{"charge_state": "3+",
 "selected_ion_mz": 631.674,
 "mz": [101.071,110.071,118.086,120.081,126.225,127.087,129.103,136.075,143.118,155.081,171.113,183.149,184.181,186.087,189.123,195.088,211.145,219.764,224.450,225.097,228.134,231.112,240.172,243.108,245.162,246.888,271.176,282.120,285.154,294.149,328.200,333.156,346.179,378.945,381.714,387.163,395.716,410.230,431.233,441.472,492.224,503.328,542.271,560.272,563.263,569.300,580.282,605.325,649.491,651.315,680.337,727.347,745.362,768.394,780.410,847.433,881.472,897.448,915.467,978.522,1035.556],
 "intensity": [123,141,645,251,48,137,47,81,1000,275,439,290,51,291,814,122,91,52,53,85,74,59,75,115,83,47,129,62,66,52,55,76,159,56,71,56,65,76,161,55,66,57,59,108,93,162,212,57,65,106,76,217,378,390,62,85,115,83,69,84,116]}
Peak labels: y1 +V (118.09), y2 +A (189.12), y6 (569.30), y6(2+) (285.15), y8 +AQ (768.39), y9 +L (881.47), y10 +P (978.52), y11 +G (1035.56), b2 +AV (171.11), b3 +G (228.13), b6 +QGF (560.27), b9 +AGG (745.36), b11 +LG (915.47), y7-17 (680.34), b6-18 (542.27), b9-18 (727.35), b11-18 (897.45), a2 (143.12), int GP-28 (127.09), int GP (155.08), int PL-28 (183.15), int GQ (186.09), int HG (195.09), int PL (211.15), int SH (225.10), int GQG (243.11), int SHG (282.12), int QGF (333.16), immonium Q (101.07), immonium H (110.07), immonium F (120.08)
Top candidate: AVGQGFAGGLGPLAQSHGVAV (0.90)
Elemental formula: C84H133N25O25
Theoretical neutral mass: 1891.9904 Da
Matched intensity: 75%
Bond coverage: 11 of 20
Measured neutral mass: 1892.000 Da
Residues whose order the peaks leave open: A1-V2, Q4-F6, A7-G9, A14-Q15, S16-V19

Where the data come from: Cleaved with trypsin. Spectra were acquired on Q Exactive. Charge deconvolution was applied to those fragments whose charge was readable.